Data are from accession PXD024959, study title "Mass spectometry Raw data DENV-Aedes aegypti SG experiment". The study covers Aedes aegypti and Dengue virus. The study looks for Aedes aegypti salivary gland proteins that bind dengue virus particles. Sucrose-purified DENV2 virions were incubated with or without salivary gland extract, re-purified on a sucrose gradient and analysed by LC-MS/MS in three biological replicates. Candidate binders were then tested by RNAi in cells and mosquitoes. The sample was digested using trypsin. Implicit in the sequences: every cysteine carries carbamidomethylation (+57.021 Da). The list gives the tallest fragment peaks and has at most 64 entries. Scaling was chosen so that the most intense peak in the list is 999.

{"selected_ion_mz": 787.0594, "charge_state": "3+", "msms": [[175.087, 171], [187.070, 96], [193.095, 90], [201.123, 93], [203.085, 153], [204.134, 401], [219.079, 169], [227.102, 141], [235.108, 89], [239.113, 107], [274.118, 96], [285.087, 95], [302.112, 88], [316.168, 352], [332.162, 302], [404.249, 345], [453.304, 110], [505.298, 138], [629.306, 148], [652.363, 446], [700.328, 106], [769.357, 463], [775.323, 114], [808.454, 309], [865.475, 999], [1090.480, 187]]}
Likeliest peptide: M(+15.99)AILGDTAWDFGSLGGVFTSIGK (very low, 30%) or M(+15.99)AILGDTAWDFGSLGGVFTSLGK (very low, 30%) or M(+15.99)AILGDTAWDFGSIGGVFTSIGK (very low, 30%)
Neutral mass: 2358.156 Da
Ion assignments, taking the likeliest candidate: 204.134 = y2, 404.249 = y4, 505.298 = y5, 652.363 = y6, 808.454 = y8, 865.475 = y9, 219.079 = b2, 332.162 = b3, 1090.480 = b10, 700.328 = b7-H2O, 201.123 = int. SL, 274.118 = int. WD-CO, 302.112 = int. WD